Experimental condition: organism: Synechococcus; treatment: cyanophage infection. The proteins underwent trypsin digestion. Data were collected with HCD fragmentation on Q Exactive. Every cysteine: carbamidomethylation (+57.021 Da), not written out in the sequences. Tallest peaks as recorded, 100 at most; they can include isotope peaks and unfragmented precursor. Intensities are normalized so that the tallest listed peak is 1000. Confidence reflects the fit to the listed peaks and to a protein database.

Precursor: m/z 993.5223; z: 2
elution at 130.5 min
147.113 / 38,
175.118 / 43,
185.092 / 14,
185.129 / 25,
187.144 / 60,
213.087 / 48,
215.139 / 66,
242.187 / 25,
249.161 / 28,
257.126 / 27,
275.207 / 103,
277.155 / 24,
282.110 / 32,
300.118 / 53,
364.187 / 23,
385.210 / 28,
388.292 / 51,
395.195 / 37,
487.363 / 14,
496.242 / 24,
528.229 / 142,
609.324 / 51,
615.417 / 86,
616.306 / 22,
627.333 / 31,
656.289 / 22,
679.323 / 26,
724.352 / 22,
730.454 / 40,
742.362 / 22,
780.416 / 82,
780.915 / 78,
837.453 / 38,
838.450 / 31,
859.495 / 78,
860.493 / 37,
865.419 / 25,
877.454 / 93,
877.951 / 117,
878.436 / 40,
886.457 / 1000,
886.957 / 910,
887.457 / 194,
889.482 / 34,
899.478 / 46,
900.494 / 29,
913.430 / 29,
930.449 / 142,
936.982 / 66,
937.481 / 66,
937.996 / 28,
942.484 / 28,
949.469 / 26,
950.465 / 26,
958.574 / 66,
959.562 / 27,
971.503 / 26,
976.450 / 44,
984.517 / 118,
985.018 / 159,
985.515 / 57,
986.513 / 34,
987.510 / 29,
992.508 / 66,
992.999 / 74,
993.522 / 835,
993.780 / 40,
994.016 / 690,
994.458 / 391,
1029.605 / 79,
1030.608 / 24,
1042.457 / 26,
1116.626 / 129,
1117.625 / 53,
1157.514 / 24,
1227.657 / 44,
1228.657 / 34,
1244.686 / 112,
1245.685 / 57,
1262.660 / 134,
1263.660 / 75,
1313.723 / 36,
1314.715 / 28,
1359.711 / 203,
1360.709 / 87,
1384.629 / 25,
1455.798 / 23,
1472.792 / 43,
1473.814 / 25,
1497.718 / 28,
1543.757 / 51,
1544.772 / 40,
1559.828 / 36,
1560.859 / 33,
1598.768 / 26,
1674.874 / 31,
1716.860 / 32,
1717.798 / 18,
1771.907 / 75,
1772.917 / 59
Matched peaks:
147.113  y1 +K
275.207  y2 +K
388.292  y3 +I
487.363  y4 +V
615.417  y5 +Q
730.454  y6 +D
859.495  y7 +E
1029.605  y9 +AV
1116.626  y10 +S
1244.686  y11 +Q
1359.711  y12 +D
1472.792  y13 +I
1559.828  y14 +S
780.416  y14++
1674.874  y15 +D
1771.907  y16 +P
886.457  y16++
936.982  y17++ +T
215.139  b2 +LT
627.333  b6
742.362  b7 +D
1598.768  b15
1227.657  y11-NH3
877.454  y16-H2O++
877.951  y16-NH3++
496.242  b5-H2O
609.324  b6-H2O
724.352  b7-H2O
187.144  a2
984.517  p-H2O++
985.018  p-NH3++
993.522  p++
185.092  int. PD-CO
213.087  int. PD
242.187  int. IK
282.110  int. PDS-H2O
300.118  int. PDS
528.229  int. PDSID
656.289  int. PDSIDQ
780.915  y14++ isotope
860.493  y7 isotope
886.957  y16++ isotope
887.457  y16++ 2nd isotope
937.481  y17++ isotope
985.515  p-NH3++ isotope
994.016  p++ isotope
1030.608  y9 isotope
1117.625  y10 isotope
1228.657  y11-NH3 isotope
1245.685  y11 isotope
1360.709  y12 isotope
1772.917  y16 isotope
Sequence: LTPDSIDQSAVEDQVIKK, probability 0.99
Mods: none | Calculated monoisotopic mass: 1985.0317 Da | Mass error: -0.8 ppm | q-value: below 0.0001 | Order not shown by the fragments: A10-V11